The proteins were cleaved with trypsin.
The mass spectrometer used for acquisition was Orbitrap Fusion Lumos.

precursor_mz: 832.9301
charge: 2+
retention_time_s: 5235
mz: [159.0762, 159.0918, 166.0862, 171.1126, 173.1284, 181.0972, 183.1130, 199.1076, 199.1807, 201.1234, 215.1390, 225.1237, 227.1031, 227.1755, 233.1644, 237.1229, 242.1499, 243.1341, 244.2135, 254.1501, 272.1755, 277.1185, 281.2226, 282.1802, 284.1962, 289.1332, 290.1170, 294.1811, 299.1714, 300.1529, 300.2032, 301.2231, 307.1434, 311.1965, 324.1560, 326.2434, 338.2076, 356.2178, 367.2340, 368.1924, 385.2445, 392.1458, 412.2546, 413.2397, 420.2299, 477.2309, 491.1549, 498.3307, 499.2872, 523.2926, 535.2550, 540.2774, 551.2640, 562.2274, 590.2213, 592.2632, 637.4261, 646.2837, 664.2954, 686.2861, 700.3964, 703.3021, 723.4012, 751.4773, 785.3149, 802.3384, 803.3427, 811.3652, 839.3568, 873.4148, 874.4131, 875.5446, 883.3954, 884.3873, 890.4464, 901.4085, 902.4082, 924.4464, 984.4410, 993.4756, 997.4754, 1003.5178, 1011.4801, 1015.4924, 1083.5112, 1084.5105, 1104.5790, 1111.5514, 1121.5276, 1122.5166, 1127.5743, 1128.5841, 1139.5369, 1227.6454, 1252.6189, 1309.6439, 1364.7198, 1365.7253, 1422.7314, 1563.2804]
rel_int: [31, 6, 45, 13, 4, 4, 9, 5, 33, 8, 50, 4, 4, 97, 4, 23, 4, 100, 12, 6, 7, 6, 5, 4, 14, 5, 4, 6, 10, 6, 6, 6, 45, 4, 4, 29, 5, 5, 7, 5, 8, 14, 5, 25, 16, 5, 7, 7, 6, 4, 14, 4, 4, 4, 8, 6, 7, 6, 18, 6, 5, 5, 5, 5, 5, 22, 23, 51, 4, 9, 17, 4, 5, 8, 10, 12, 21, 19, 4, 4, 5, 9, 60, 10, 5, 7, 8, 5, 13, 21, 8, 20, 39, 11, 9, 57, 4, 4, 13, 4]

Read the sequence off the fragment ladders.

With a charge of 2+, the precursor at m/z 832.9301 amounts to 1663.846 Da as a neutral molecule.

Reading the y ions from the C-terminus, with water plus a proton (19.018) as the start:
y2 307.1434: +288.1256 = a gap that fits C(+57.02) + K (order open)
y3 420.2299: +113.0865 = L/I
y4 535.2550: +115.0251 = D
y5 664.2954: +129.0404 = E
y6 811.3652: +147.0698 = F
y7 924.4464: +113.0812 = L/I
y8 1011.4801: +87.0337 = S
y9 1139.5369: +128.0568 = Q
y10 1252.6189: +113.0820 = L/I
y11 1309.6439: +57.0250 = G
y12 1422.7314: +113.0875 = L/I
From the end of the y ladder to the whole peptide (MH+): 242.12 = a gap that fits E + L/I, or K + N (order open)

From the N-terminus, the b series, with one proton (1.007) as its origin:
b2 243.1341: +242.1268 = a gap that fits E + L/I, or K + N (order open)
b3 356.2178: +113.0837 = L/I
b4 413.2397: +57.0219 = G

Together the steps give [gap 242.1268]LGLQSLFEDL[gap 288.1256], with each open stretch written as its mass. L is written for L/I.

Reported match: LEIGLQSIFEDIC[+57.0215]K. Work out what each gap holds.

The gap of 242.1268 is LE, calculated 242.127.
The gap of 288.1256 is C[+57.0215]K, calculated 288.126.
Total: 1663.849 Da calculated, 1663.846 Da from the precursor.

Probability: 99%
What each peak is: 171.1126 is internal IG | 173.1284 is internal SI-CO | 183.1130 is internal SI-H2O | 201.1234 is internal SI | 215.1390 is a2 | 225.1237 is b2-H2O | 242.1499 is internal LQ | 243.1341 is b2 | 277.1185 is internal FE | 284.1962 is internal IGL | 289.1332 is y2-H2O | 290.1170 is y2-NH3 | 299.1714 is internal GLQ | 300.1529 is internal EIG | 307.1434 is y2 | 338.2076 is b3-H2O | 356.2178 is b3 | 385.2445 is a4 | 392.1458 is internal FED | 412.2546 is internal IGLQ | 413.2397 is b4 | 420.2299 is y3 | 477.2309 is internal SIFE | 535.2550 is y4 | 646.2837 is y5-H2O | 664.2954 is y5 | 723.4012 is b7-H2O | 811.3652 is y6 | 924.4464 is y7 | 993.4756 is y8-H2O | 1011.4801 is y8 | 1121.5276 is y9-H2O | 1122.5166 is y9-NH3 | 1139.5369 is y9 | 1252.6189 is y10 | 1309.6439 is y11 | 1422.7314 is y12